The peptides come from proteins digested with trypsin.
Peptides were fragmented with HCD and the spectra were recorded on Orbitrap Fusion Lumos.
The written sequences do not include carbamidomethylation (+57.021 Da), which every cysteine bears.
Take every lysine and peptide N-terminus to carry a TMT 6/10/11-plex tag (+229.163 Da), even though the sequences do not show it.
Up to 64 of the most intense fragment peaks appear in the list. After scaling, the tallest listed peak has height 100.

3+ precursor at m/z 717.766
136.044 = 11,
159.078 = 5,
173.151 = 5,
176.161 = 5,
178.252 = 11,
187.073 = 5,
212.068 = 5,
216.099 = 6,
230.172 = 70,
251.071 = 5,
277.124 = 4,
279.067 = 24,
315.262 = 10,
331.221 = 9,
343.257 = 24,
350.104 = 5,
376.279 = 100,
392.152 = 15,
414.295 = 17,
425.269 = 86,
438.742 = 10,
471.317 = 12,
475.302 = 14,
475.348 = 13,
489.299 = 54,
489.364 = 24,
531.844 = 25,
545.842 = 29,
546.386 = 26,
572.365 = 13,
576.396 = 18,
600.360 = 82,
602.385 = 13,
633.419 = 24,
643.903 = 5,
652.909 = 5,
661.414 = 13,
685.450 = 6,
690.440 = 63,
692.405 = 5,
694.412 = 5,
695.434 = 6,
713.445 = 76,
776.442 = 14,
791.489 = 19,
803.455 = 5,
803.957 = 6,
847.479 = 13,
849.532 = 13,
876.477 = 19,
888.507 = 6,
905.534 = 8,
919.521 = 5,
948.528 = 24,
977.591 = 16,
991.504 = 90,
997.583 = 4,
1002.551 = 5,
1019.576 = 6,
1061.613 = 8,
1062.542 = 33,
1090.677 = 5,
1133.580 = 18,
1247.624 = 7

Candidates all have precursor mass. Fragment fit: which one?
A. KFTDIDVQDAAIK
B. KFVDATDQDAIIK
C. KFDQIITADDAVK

Which one? C, KFDQIITADDAVK. Number of matched b and y ions: 3 for A, 3 for B and 18 for C.

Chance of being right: 0.99
Matched peaks: {"230.172": "intact tag", "376.279": "y1", "425.269": "b3^2+", "475.348": "y2", "489.299": "b4^2+", "545.842": "b5^2+", "546.386": "y3", "602.385": "b6^2+", "643.903": "b7-18^2+", "652.909": "b7^2+", "661.414": "y4", "776.442": "y5", "803.455": "b10^2+", "803.957": "b10^2+ isotope", "847.479": "y6", "849.532": "b3", "888.507": "b12^2+", "948.528": "y7", "977.591": "b4", "1061.613": "y8", "1090.677": "b5"}